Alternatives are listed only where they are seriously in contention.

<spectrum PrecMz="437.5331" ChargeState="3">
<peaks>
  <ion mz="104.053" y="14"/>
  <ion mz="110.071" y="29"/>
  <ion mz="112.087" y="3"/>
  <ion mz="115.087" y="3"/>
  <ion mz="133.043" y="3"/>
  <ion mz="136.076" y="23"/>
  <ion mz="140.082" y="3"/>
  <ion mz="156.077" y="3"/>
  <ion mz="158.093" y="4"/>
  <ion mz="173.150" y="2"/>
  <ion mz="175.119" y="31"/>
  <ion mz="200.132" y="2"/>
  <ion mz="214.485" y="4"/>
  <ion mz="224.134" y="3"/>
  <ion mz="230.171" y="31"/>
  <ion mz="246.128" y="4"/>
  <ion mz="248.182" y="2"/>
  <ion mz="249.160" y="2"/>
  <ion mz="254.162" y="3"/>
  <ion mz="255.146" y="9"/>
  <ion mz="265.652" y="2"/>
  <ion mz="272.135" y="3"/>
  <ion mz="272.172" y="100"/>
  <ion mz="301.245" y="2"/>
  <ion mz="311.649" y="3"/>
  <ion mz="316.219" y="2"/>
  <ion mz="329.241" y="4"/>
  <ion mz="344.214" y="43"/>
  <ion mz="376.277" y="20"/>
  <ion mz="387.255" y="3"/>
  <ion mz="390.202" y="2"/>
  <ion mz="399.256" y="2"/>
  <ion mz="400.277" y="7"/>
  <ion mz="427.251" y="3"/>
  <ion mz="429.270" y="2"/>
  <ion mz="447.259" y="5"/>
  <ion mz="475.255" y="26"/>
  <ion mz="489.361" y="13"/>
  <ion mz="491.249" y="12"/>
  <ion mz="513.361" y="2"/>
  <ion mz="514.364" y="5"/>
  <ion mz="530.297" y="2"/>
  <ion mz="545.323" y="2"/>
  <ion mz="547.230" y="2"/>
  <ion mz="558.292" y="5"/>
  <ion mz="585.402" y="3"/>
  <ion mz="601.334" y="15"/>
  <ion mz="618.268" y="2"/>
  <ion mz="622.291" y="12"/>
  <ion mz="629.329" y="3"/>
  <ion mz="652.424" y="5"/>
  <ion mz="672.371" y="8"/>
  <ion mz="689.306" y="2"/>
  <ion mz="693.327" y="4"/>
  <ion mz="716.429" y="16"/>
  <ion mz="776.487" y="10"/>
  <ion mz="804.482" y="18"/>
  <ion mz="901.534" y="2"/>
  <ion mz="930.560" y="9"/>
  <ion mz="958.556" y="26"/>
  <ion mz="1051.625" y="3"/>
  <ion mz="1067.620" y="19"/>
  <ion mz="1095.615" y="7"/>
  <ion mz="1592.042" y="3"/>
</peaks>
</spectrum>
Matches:
  (+229.16)-NM(+15.99)MAAC(+57.02)DPR, probability 75%
  (+229.16)-NMM(+15.99)AAC(+57.02)DPR, probability 25%
Measured neutral mass: 1309.577 Da
Marked peaks, taking the likeliest candidate: 104.05 immonium M, 112.09 immonium R-NH3, 133.04 immonium C(cam), 158.09 y(1)-NH3+, 175.12 y(1)+, 230.17 tag ion, 254.16 y(2)-H2O+, 255.15 y(2)-NH3+, 272.17 y(2)+, 316.22 a(1)+, 344.21 b(1)+, 427.25 b(2)-CH4SO+, 491.25 b(2)+, 547.23 y(4)+, 558.29 b(3)-CH4SO+, 618.27 y(5)+, 622.29 b(3)+, 629.33 b(4)-CH4SO+, 689.31 y(6)+, 693.33 b(4)+

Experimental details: The biological source of the sample is Homo sapiens. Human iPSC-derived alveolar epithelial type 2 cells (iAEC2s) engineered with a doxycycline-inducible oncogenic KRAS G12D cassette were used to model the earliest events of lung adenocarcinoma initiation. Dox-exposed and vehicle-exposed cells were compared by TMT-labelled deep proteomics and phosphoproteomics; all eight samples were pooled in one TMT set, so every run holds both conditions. Sample details: strain: iPSC line with NKX2-1 GFP and SFTPC tdTomato reporters; material: iPSC-derived alveolar epithelial type 2 cells; genotype: doxycycline-inducible KRAS G12D in AAVS1; extract: whole proteome; tmt mix: doxycycline vs vehicle. Digested with trypsin. Tandem mass spectra were obtained on Q Exactive HF-X. The peak lists were processed by MaxQuant, which moves fragments of known charge to their 1+ m/z.